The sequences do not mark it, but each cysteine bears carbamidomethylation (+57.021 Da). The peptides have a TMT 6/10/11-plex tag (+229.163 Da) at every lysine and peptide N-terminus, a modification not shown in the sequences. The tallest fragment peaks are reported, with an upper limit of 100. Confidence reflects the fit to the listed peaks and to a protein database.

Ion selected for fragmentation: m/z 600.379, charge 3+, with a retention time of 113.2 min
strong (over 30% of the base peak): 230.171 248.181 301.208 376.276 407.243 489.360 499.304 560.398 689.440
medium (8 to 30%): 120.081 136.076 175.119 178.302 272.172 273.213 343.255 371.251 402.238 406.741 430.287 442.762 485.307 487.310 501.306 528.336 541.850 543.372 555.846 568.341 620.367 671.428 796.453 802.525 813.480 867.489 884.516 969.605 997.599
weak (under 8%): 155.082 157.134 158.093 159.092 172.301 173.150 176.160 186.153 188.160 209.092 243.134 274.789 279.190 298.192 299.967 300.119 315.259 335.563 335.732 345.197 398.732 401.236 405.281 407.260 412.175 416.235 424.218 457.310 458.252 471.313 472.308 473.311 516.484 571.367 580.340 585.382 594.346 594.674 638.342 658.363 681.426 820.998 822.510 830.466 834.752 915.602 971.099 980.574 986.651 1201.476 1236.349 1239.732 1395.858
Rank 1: ARQLDALLEALK
Chance of being right: 99%
Competing matches: -
Chemical formula: C75[13C]8H145N19[15N]2O22; Bonds covered: 9 of 11; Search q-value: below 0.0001; Taxon: Mus musculus; Neutral mass: 1798.115 Da; Stretches of unproven order: Q3-D5
Peak assignments: tag ion at 230.171, internal LE at 243.134, a1 at 273.213, b1 at 301.208, y1 at 376.276, b5-NH3++ at 398.732, b5++ at 407.243, b6++ at 442.762, b2 at 457.310, y2 at 489.360, b7++ at 499.304, y3-NH3 at 543.372, b8++ at 555.846, y3 at 560.398, b3-NH3 at 568.341, b9++ at 620.367, y4-H2O at 671.428, b4-NH3 at 681.426, y4 at 689.440, b5-NH3 at 796.453, y5 at 802.525, b5 at 813.480, b6-NH3 at 867.489, b6 at 884.516, y6 at 915.602, a7 at 969.605, b7-NH3 at 980.574, y7 at 986.651, b7 at 997.599, b9 at 1239.732

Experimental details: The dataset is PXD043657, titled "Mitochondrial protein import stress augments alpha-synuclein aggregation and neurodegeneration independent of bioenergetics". Species sampled: Mus musculus. Conditions of this sample: material: spinal cord, Triton X-100 insoluble fraction; extract: 0.5% Triton X-100 insoluble fraction. Enzyme: trypsin. Mass spectrometer used: Orbitrap Fusion Lumos.